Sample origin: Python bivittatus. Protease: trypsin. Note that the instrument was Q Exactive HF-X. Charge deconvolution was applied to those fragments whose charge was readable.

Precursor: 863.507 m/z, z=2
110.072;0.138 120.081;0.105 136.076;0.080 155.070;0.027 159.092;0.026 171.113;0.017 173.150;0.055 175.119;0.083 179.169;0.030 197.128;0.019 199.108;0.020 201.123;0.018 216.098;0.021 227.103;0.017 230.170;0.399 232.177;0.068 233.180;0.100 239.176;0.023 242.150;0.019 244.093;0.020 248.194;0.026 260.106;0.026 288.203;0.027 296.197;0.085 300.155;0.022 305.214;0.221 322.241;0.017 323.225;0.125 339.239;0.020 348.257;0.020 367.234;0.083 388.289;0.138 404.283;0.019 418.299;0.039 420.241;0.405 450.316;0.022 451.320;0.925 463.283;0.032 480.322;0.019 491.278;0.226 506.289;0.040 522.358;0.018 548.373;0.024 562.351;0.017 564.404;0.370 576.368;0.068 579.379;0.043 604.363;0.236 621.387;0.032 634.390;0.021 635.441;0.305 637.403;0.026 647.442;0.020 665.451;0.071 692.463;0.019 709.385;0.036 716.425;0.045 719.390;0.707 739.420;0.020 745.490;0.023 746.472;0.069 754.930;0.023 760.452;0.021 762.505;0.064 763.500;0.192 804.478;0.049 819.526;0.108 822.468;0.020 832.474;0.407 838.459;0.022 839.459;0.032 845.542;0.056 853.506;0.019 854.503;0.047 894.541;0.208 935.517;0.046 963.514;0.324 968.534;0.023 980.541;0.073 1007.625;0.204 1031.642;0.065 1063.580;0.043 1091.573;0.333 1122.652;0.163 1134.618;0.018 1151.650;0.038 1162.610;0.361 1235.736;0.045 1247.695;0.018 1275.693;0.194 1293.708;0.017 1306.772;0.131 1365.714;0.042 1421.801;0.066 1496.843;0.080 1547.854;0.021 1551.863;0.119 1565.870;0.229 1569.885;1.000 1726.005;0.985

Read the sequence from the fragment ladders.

A neutral mass of 1724.999 Da follows from the precursor at m/z 863.507 with charge 2+.

From the C-terminus, the y series, with water plus one proton (19.018) as its origin:
y1 451.320: +432.302 = K(+304.21)
y2 564.404: +113.084 = L/I
y3 635.441: +71.037 = A
y4 763.500: +128.059 = Q
y5 894.541: +131.041 = M
y6 1007.625: +113.084 = L/I
y7 1122.652: +115.027 = D
y8 1235.736: +113.084 = L/I
y9 1306.772: +71.036 = A
What is left from the last y ion to MH+: 419.23 = D with the terminal +304.21

The b-ion series, read from the N-terminus, with a start of 1.007 (one proton):
b1 420.241: +419.234 = D with the terminal +304.21
b2 491.278: +71.037 = A
b3 604.363: +113.085 = L/I
b4 719.390: +115.027 = D
b5 832.474: +113.084 = L/I
b6 963.514: +131.040 = M
b7 1091.573: +128.059 = Q
b8 1162.610: +71.037 = A
b9 1275.693: +113.083 = L/I
From the final b ion to the full peptide (MH+, water subtracted): 432.30 = K(+304.21)

The matched sequence, [+304.2071]-DAIDLMQALK[+304.2071], has a theoretical mass of 1724.999 Da. The ladders do not distinguish L from I.

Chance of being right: 99%
Fragment matches: 260.106 is internal MQ, 300.155 is internal AID, 305.214 is tag ion, 420.241 is b_1, 451.320 is y_1, 463.283 is a_2, 491.278 is b_2, 564.404 is y_2, 576.368 is a_3, 604.363 is b_3, 635.441 is y_3, 719.390 is b_4, 745.490 is y_4-H2O, 746.472 is y_4-NH3, 763.500 is y_4, 804.478 is a_5, 832.474 is b_5, 854.503 is precursor-H2O^2+, 894.541 is y_5, 935.517 is a_6, 963.514 is b_6, 1007.625 is y_6, 1063.580 is a_7, 1091.573 is b_7, 1122.652 is y_7, 1134.618 is a_8, 1162.610 is b_8, 1235.736 is y_8, 1247.695 is a_9, 1275.693 is b_9, 1306.772 is y_9, 1726.005 is precursor